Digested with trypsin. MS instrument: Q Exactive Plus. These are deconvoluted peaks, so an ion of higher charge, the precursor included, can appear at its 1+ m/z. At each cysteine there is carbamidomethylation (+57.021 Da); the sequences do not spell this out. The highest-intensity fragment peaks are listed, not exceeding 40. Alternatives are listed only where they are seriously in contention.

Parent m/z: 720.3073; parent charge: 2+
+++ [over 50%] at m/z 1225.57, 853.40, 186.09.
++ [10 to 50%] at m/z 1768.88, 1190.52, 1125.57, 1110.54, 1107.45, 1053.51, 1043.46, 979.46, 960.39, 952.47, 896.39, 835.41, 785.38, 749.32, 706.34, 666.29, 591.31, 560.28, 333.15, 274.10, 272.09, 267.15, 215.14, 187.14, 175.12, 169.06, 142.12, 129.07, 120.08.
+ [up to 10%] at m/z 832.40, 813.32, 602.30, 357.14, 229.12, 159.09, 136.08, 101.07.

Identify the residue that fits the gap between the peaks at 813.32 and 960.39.
Between the peaks lies a gap of 147.07, matching phenylalanine (F), for which the residue mass is 147.07.

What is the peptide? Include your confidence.
GQFFFM[+15.9949]EM[+15.9949]NTR
ID confidence: very high

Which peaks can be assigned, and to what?
101.07 imm Q | 120.08 imm F | 169.06 b2-NH3 | 175.12 y1 | 186.09 b2 | 333.15 b3 | 666.29 y5 | 749.32 y6-CH4SO | 813.32 y6 | 896.39 y7-CH4SO | 960.39 y7 | 1043.46 y8-CH4SO | 1107.45 y8

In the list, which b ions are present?
b2 and b3.

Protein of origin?
Biotin carboxylase (F7R07_16550, A0A643I4R2), residues 288 to 298; number of other genes with the same peptide: 8.

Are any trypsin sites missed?
None.

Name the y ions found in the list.
y1, y5, y6, y7 and y8.